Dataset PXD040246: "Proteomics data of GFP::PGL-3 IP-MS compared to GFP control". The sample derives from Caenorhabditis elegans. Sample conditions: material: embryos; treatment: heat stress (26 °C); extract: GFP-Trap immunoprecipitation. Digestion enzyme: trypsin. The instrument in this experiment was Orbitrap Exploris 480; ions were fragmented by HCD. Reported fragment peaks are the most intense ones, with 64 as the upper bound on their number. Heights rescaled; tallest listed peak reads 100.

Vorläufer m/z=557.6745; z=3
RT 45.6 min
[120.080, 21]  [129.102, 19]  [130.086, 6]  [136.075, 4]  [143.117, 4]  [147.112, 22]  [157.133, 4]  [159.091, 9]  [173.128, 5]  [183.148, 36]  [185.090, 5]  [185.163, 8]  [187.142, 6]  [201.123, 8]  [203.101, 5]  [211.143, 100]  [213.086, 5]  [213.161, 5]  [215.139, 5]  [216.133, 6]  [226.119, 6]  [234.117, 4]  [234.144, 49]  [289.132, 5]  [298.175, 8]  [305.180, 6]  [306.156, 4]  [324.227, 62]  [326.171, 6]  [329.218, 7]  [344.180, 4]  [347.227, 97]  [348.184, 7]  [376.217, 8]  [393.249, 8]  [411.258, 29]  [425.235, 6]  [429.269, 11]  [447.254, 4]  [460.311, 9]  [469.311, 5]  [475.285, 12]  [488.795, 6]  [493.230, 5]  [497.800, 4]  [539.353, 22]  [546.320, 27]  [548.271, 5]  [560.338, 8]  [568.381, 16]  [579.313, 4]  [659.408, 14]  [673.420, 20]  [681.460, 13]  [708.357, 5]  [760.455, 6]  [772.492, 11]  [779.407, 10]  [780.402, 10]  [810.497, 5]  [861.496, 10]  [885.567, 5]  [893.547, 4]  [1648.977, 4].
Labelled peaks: 147.11 (y1 +K), 305.18 (y3 +GT), 376.22 (y4 +A), 475.29 (y5 +V), 546.32 (y6 +A), 659.41 (y7 +L), 760.46 (y8 +T), 861.50 (y9 +T), 469.31 (b4), 568.38 (b5 +V), 681.46 (b6 +I), 810.50 (b7 +E), 129.10 (y1-H2O), 130.09 (y1-NH3), 211.14 (b2-NH3), 893.55 (b8-H2O), 497.80 (b9-H2O 2+), 326.17 (int(IET-H2O)), 344.18 (int(IET))
Peptide matches:
- KVQLVIETTLAVAGTK | confident
Calculated monoisotopic mass: 1669.9978 Da; Error: +2.3 ppm; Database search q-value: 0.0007